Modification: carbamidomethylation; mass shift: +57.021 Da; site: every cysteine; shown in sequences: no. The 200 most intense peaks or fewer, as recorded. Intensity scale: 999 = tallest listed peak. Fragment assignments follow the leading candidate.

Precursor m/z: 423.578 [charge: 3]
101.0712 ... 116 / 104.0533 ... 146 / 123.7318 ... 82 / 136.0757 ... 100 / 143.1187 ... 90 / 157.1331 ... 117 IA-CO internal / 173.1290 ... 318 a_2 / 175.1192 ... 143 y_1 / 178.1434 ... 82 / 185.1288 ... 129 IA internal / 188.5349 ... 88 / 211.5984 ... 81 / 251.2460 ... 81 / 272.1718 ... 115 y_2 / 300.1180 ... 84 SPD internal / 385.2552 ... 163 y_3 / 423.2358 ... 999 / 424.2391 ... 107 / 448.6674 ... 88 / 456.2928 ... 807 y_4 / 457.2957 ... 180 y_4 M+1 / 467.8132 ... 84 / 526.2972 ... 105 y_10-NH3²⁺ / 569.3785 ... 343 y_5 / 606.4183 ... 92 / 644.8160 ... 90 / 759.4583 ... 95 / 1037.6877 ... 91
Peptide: TVVSPDTIALPR, 0.90
Elemental formula: C56H97N15O18
Calculated mass: 1267.7136 Da
Bonds covered: 5 of 11
Species: Synechocystis sp.
Neutral mass: 1267.712 Da
Residues whose order the peaks leave open: T1-T7

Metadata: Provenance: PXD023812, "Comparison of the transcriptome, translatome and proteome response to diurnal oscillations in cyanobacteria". Biological source: Synechocystis sp. PCC 6803 substr. GT-I. Sample conditions: strain: PCC 6803 substrain GT-I; material: cells; medium: BG-11; setting: turbidostat photobioreactor, artificial day-night light regime, 7% CO2. Digest: trypsin. Instrument and fragmentation method: Q Exactive HF, HCD.